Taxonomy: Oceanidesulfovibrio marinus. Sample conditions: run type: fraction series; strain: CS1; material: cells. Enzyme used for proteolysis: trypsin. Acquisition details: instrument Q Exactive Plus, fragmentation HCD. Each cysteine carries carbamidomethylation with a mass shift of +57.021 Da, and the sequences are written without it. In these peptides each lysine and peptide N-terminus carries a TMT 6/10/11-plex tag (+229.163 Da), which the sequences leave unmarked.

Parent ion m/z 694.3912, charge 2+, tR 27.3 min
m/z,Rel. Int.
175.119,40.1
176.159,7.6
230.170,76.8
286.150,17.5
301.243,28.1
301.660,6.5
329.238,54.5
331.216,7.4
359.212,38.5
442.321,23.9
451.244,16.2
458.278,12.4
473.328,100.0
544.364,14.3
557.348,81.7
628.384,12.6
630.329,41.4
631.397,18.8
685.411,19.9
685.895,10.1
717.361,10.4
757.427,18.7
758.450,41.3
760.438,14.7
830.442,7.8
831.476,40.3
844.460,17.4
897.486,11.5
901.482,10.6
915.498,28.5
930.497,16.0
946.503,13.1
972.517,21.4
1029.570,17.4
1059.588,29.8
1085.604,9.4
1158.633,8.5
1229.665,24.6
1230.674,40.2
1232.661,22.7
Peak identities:
230.170  intact tag
630.329  b4
758.450  y7
175.119  y1
359.212  b1
972.517  b8
286.150  y2-17
1029.570  y10
930.497  y9
458.278  b2
901.482  b7
717.361  b5
1085.604  b9
830.442  b6
331.216  a1
Candidate: EVGDSIAAIQR
Conf.: almost certain, 99%
Mass error: +0.6 ppm
Backbone bonds with an ion: 9 of 10
Looks chimeric with: VLDAESAPK/2 at m/z 694.41, with b2 442.321, y2 473.328, y3 544.364, b3 557.348, b4 628.384, y4 631.397, b5 757.427, y5 760.438, y6 831.476, b6 844.460, b7 915.498, y7 946.503, y8 1059.588